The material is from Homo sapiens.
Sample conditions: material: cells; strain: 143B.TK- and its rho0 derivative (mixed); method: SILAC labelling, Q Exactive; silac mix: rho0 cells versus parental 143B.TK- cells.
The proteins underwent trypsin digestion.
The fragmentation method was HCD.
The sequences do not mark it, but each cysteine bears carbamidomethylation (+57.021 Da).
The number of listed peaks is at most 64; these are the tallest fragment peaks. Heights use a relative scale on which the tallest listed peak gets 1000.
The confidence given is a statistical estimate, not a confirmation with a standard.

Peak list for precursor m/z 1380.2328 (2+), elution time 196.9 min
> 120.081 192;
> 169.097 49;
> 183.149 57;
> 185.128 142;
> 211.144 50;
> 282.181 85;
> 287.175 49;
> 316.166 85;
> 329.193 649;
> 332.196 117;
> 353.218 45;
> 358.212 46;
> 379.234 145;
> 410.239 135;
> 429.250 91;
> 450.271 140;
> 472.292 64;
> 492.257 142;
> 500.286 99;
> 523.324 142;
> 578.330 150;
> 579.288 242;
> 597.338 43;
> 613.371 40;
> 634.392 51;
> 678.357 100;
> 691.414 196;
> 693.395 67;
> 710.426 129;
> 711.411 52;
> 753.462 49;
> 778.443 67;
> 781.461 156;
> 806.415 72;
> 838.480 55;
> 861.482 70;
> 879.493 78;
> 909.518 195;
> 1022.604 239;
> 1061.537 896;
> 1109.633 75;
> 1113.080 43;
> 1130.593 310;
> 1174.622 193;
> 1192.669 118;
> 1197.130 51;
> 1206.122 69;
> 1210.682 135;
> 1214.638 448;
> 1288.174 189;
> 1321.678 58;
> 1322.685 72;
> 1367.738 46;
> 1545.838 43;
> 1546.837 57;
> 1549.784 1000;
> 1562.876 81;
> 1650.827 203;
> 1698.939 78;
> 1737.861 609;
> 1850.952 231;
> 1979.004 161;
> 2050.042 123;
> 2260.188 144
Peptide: ALFPAPLAQISTPMFLPSAQVSYPGR
Match probability: 0.99
Lower-ranked matches: n/a
Modifications: none | Elemental formula: C129H199N31O34S | Calculated mass: 2758.4516 Da | Mass error: -0.2 ppm | Bond coverage: 19 of 25 | Taxon: Homo sapiens | Observed mass: 2758.451 Da | Residues the ladder does not order: A1-L2, P13-M14, P17-A19, P24-R26
Fragment annotation: y3 (329.19), y4 (492.26), y5 (579.29), y6 (678.36), y7 (806.42), y10 (1061.54), y11 (1174.62), y12 (1321.68), y14 (1549.78), y15 (1650.83), y16 (1737.86), y17 (1850.95), y18 (1979.00), y19 (2050.04), y21 (2260.19), y21²⁺ (1130.59), y23²⁺ (1214.64), y24²⁺ (1288.17), b2 (185.13), b3 (332.20), b4 (429.25), b5 (500.29), b6 (597.34), b7 (710.43), b8 (781.46), b9 (909.52), b10 (1022.60), b11 (1109.63), b12 (1210.68), b16 (1698.94), y23-NH3²⁺ (1206.12), b12-H2O (1192.67), a5 (472.29), a8 (753.46), int. PA (169.10), int. PL-CO (183.15), int. PL (211.14), int. APL (282.18), int. FPA (316.17), int. APLA (353.22), int. LFP (358.21), int. PAPL (379.23), int. PLAQ (410.24), int. PAPLA (450.27), int. PLAQI (523.32), int. PAPLAQ (578.33), imm F (120.08), y12 M+1 (1322.69)